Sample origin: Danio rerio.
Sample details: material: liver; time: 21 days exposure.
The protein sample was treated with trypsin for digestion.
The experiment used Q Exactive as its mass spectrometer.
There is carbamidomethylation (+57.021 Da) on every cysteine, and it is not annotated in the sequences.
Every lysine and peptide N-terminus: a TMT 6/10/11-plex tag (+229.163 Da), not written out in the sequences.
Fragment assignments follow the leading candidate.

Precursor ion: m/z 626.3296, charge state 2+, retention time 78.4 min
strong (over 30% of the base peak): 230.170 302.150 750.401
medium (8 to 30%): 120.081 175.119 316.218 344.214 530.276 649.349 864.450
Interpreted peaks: 302.150 = y2 +PW | 344.214 = b1 +N | 649.349 = b4 +FGT | 750.401 = b5 +T | 316.218 = a1 | 120.081 = Imm-F | 230.170 = intact tag
Proposed sequence: NFGTTISPW (99%)
Mass error: -4.1 ppm
Intensity explained: 82%
Bond coverage: 4 of 8
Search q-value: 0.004
Taxon: Danio rerio
Neutral mass: 1250.645 Da
Termini: one end was not made by the enzyme
Order not shown by the fragments: F2-T4, I6-S7, P8-W9